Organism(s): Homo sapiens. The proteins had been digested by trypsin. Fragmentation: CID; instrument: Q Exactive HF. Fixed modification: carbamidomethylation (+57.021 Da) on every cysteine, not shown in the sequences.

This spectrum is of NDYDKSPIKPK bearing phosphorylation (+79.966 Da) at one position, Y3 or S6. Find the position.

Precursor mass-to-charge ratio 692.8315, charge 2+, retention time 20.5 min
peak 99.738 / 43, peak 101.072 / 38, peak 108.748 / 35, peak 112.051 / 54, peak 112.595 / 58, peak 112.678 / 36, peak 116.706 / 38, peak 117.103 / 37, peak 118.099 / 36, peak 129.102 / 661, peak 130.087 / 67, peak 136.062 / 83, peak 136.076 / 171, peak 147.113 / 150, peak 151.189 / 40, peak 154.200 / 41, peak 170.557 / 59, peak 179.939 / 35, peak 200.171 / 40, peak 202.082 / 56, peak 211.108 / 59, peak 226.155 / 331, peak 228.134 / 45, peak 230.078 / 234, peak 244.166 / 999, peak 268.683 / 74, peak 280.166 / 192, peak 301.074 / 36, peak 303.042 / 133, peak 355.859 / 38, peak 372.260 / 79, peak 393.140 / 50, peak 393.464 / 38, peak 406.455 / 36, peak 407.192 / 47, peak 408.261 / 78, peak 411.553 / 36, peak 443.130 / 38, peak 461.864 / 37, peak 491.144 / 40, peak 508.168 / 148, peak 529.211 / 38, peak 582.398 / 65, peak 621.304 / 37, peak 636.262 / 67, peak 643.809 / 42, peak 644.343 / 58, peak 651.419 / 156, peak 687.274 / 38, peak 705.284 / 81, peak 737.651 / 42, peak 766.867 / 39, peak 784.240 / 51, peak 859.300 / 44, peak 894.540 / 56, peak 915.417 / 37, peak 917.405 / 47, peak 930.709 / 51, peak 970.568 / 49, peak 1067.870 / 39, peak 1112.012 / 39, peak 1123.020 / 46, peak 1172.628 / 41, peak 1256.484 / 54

S6 accounts for b3 at 393.140, b4 at 508.168 and b5 at 636.262, which Y3 cannot do. The modification sits at S6, so the peptide is NDYDKS[+79.9663]PIKPK.

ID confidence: 99%
Ion assignments: 147.113 y1, 244.166 y2, 372.260 y3, 582.398 y5, 230.078 b2, 393.140 b3, 508.168 b4, 636.262 b5, 129.102 y1-18, 130.087 y1-17, 226.155 y2-18, 651.419 y6-98, 894.540 y8-98, 1172.628 y10-98, 491.144 b4-17, 705.284 b6-98, 915.417 b8-98, 202.082 a2, 407.192 int(YDK), 136.076 imm(Y)